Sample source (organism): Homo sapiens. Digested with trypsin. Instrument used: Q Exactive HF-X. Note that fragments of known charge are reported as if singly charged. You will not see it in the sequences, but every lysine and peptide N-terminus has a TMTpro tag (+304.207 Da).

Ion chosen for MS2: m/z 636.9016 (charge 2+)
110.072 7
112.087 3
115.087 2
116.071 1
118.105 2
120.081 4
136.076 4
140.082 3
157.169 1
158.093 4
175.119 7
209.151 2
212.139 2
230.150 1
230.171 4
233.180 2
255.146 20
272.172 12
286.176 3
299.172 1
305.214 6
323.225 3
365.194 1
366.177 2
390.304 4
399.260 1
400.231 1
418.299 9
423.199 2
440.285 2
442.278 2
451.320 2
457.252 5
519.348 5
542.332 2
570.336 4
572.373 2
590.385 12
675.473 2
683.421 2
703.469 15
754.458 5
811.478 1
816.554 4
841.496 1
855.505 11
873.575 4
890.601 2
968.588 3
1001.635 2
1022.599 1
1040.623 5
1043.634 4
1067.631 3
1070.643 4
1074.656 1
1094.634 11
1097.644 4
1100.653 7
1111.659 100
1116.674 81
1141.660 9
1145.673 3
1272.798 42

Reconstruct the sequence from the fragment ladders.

Since the precursor at m/z 636.9016 has charge 2+, its neutral mass is 1271.789 Da.

Reading from the C-terminal end, the y series starts at water plus a proton (19.018):
y1 175.119: +156.101 = R
y2 272.172: +97.053 = P
y3 400.231: +128.059 = Q
y4 457.252: +57.021 = G
y5 570.336: +113.084 = L/I
y6 683.421: +113.085 = L/I
y7 754.458: +71.037 = A
y8 855.505: +101.047 = T
Difference between MH+ and the last y ion: 417.29 = L/I with the terminal +304.21

b series, N-terminal residue first, counted from a proton (1.007):
b1 418.299: +417.292 = L/I with the terminal +304.21
b2 519.348: +101.049 = T
b3 590.385: +71.037 = A
b4 703.469: +113.084 = L/I
b5 816.554: +113.085 = L/I
b6 873.575: +57.021 = G
b7 1001.635: +128.060 = Q
Whole peptide (MH+, less water) minus the last b ion: 253.15 = tentatively P + R, order unknown

Spectrum assigned to LTALLGQPR (calc. 1271.789 Da). The ladders do not distinguish L from I.

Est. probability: 99%
Marked peaks:
175.119  y1
272.172  y2
400.231  y3
457.252  y4
570.336  y5
683.421  y6
754.458  y7
855.505  y8
418.299  b1
519.348  b2
590.385  b3
703.469  b4
816.554  b5
873.575  b6
1001.635  b7
158.093  y1-NH3
255.146  y2-NH3
572.373  b3-H2O
390.304  a1
675.473  a4
1272.798  precursor
286.176  internal TAL
299.172  internal LGQ
399.260  internal TALL
112.087  R-NH3 immonium
305.214  intact tag